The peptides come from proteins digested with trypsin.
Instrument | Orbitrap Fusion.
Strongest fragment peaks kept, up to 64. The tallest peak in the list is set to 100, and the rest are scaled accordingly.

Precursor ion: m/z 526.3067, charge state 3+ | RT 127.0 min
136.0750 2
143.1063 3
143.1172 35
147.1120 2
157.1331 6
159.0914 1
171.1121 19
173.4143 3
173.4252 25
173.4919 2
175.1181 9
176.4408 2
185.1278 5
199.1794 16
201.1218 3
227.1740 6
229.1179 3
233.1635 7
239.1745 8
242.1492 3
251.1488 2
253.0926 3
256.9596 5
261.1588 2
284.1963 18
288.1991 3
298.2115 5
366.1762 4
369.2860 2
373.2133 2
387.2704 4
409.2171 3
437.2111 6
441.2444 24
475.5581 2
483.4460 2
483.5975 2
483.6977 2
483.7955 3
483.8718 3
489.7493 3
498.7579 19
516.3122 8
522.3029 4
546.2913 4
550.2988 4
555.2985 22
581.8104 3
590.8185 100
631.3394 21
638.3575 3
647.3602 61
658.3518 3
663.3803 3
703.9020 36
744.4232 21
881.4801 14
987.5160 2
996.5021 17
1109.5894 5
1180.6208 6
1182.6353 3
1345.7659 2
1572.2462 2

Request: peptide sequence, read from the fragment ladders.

The precursor has m/z 526.3067 and charge 3+, which gives a neutral mass of 1575.898 Da.

For the y series, read from the C-terminus and start from water plus a proton (19.018):
y1 175.1181: +156.1003 = R
y2 288.1991: +113.0810 = L/I
y3 387.2704: +99.0713 = V
y4 516.3122: +129.0418 = E
y5 631.3394: +115.0272 = D
y6 744.4232: +113.0838 = L/I
y7 881.4801: +137.0569 = H
y8 996.5021: +115.0220 = D
y9 1109.5894: +113.0873 = L/I
y10 1180.6208: +71.0314 = A
From the last y ion to the whole peptide (MH+): 396.28 = a gap, left open

The b ions, taken from the N-terminus, build up from a proton (1.007):
b2 171.1121: +170.1048 = a gap (could be A + V, or G + L/I, in either order)
b3 284.1963: +113.0842 = L/I

Joining the ladders at b 284.1963 and y 1180.6208: 113.10 = L/I

Combined: <170.1048>LLALDHLDEVLR. These steps give only the mass of each gap. Any L could be I.

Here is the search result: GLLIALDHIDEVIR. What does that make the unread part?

170.1048: GL, 170.106 by calculation
Calculated mass 1575.898 Da; observed 1575.898 Da.

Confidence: near certain, 99%
Peaks accounted for: 143.1172 (a2), 157.1331 (internal-IA-CO), 171.1121 (b2), 175.1181 (y1), 185.1278 (internal-IA), 199.1794 (internal-LL-CO), 201.1218 (internal-LD-CO), 227.1740 (internal-LL), 229.1179 (internal-LD), 251.1488 (internal-HI), 253.0926 (internal-DH), 284.1963 (b3), 288.1991 (y2), 298.2115 (internal-LIA), 366.1762 (internal-LDH), 387.2704 (y3), 437.2111 (internal-ALDH), 441.2444 (y7²⁺), 489.7493 (y8-H2O²⁺), 498.7579 (y8²⁺), 516.3122 (y4), 546.2913 (y9-H2O²⁺), 555.2985 (y9²⁺), 581.8104 (y10-H2O²⁺), 590.8185 (y10²⁺), 631.3394 (y5), 638.3575 (y11-H2O²⁺), 647.3602 (y11²⁺), 703.9020 (y12²⁺), 744.4232 (y6), 881.4801 (y7), 996.5021 (y8), 1109.5894 (y9), 1180.6208 (y10)